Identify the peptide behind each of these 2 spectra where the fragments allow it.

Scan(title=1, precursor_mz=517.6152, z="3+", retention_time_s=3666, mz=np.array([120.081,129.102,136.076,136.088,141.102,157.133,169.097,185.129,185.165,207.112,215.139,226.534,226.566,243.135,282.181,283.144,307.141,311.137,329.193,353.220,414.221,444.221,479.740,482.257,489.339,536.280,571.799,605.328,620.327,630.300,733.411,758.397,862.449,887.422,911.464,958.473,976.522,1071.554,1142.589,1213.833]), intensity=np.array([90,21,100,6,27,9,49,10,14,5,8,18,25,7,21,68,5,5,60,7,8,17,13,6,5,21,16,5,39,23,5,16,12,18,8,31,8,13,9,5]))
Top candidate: VLESFLEEDTLKK (fairly high)
Elemental formula: C70H115N15O24 | Monoisotopic mass: 1549.8239 Da | Precursor mass error: -0.1 ppm | Backbone bonds with an ion: 4 of 12 | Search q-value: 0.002 | Source protein: Type II and III secretion system protein (CBS1_02350, A0ABX5QUK4) | Species: Fervidobacterium changbaicum
Peak labels: {"489.339": "y4", "733.411": "y6", "862.449": "y7", "605.328": "y10²⁺", "129.102": "y1-H2O", "185.165": "a2", "120.081": "imm. F"}
Another precursor seems to contribute: FYPALAEKWDGPR (3+), giving b2 311.137, y3 329.193, y4 444.221, y5 630.300, y6 758.397, y8 958.473, y9 1071.554, y10 1142.589

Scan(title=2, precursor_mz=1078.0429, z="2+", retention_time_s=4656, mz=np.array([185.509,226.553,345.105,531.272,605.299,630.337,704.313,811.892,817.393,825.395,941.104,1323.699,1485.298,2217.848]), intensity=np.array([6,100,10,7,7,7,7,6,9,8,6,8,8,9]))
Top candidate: FENELALHQSVEADINGLR (very low)
Peak labels: {"704.313": "b6", "817.393": "b7"}

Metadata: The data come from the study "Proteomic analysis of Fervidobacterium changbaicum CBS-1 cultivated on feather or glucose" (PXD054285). This sample is of Fervidobacterium changbaicum origin. Experimental condition: strain: CBS-1; genome: CP026721. Digestion protease: trypsin. For these measurements the instrument was Orbitrap Exploris 480.